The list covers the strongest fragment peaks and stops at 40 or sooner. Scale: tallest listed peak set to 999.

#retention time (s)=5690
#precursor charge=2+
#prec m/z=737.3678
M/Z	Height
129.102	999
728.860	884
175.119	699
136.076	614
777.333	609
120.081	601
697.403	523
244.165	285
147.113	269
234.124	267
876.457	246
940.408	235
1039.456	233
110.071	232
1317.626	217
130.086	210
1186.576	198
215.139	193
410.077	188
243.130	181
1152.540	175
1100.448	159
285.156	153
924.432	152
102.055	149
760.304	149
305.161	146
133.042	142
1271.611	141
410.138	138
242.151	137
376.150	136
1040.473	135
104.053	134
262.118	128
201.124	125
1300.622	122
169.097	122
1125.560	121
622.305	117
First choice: RMYGPGDYVLFR
How sure: confident
Chemical formula: C68H100N18O17S
Calculated mass: 1472.7235 Da
Mass error: -1.6 ppm
Intensity explained: 52%
Backbone bonds with an ion: 7 of 11
Stretches of unproven order: Y3-D7
Peak assignments: imm(M) at 104.053, imm(F) at 120.081, imm(Y) at 136.076, y1 at 175.119, y2-NH3 at 305.161, y5 at 697.403, precursor-NH3^2+ at 728.860, b7-NH3 at 760.304, b7 at 777.333, b8 at 940.408, b9 at 1039.456, b10 at 1152.540, y10 at 1186.576, y11-NH3 at 1300.622, y11 at 1317.626

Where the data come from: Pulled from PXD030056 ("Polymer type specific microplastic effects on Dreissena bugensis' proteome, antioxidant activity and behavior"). Sample species: Dreissena rostriformis bugensis. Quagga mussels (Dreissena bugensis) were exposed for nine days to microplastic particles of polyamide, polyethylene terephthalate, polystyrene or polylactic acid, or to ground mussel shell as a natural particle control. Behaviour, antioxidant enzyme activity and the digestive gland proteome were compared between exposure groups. Conditions of this sample: material: digestive gland. Proteins were digested with trypsin. Spectrometer: Q Exactive HF-X.